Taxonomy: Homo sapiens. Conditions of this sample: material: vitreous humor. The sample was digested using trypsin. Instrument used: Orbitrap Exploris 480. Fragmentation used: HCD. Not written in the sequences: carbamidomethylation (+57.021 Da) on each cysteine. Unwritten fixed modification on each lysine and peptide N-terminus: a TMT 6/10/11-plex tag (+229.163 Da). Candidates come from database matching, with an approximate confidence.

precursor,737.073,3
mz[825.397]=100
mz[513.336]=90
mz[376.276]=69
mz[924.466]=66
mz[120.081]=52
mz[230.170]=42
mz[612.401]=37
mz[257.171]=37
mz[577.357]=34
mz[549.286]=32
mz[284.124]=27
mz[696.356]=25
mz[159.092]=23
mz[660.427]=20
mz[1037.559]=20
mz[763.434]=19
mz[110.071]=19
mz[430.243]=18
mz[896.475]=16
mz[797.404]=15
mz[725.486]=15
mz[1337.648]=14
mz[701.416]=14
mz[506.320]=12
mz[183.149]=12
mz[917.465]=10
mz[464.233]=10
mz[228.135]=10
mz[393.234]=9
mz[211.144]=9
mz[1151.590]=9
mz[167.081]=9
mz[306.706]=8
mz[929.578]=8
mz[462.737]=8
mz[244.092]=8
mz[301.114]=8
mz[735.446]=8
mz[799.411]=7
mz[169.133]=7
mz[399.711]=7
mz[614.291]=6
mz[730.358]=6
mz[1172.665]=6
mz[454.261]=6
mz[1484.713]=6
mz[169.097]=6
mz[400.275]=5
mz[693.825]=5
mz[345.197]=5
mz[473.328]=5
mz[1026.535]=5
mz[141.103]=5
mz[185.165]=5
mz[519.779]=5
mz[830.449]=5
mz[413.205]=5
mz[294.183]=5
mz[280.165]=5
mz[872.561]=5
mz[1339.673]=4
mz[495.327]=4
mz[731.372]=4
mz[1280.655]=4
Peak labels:
376.276 → y1 +K
513.336 → y2 +H
257.171 → y2^2
612.401 → y3 +V
306.706 → y3^2
725.486 → y4 +L
872.561 → y5 +F
929.578 → y6 +G
1172.665 → y8 +NE
549.286 → b3 +GFD
696.356 → b4 +F
825.397 → b5 +E
924.466 → b6 +V
1037.559 → b7 +L
1151.590 → b8 +N
1337.648 → b10 +EG
1484.713 → b11 +F
917.465 → b14^2 +LVH
495.327 → y2-H2O
797.404 → a5
896.475 → a6
228.135 → internal LN
244.092 → internal NE
301.114 → internal NEG
110.071 → immonium H
120.081 → immonium F
230.170 → cleaved tag
Possible peptides:
- GFDFEVLNEGFLVHK - very strong
Chemical formula: C99[13C]8H159N21[15N]2O27
Theoretical neutral mass: 2208.1985 Da
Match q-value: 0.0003
Taxon: Homo sapiens
Observed mass: 2208.197 Da
Termini: one end was not made by the enzyme